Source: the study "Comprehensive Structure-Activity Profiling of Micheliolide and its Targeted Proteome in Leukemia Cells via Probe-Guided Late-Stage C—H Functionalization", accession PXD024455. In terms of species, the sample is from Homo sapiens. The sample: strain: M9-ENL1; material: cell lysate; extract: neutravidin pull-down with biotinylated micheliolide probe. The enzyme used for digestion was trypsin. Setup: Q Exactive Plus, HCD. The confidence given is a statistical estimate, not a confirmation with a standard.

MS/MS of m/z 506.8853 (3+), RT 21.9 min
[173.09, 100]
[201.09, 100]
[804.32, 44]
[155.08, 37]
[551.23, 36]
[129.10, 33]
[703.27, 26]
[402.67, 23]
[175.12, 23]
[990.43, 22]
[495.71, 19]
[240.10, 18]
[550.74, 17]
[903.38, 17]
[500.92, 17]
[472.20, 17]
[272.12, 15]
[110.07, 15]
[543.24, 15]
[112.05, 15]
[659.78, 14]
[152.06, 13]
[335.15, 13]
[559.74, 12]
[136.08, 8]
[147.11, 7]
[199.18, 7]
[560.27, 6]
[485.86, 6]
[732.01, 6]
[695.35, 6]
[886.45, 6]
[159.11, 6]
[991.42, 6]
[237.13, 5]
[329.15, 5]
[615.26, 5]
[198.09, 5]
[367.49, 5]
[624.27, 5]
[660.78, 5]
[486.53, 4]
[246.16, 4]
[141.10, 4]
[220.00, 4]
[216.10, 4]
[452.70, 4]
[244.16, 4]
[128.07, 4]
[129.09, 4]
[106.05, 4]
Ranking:
  AEAEQSVTC(cam)AHC(cam)R (prob. 0.99)
Share of listed intensity explained: 69%; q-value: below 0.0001; Organism: Homo sapiens; Neutral mass: 1517.634 Da; Order not fixed by the main ion series: A1-E2
Peak identities: [(175.12, "y1+"), (335.15, "y2+"), (472.20, "y3+"), (543.24, "y4+"), (703.27, "y5+"), (804.32, "y6+"), (402.67, "y6++"), (903.38, "y7+"), (990.43, "y8+"), (495.71, "y8++"), (559.74, "y9++"), (624.27, "y10++"), (659.78, "y11++"), (201.09, "b2+"), (272.12, "b3+"), (550.74, "y9-H2O++"), (551.23, "y9-NH3++"), (615.26, "y10-H2O++"), (173.09, "a2+"), (198.09, "int QS-H2O"), (216.10, "int QS"), (329.15, "int AEQ"), (110.07, "H immonium")]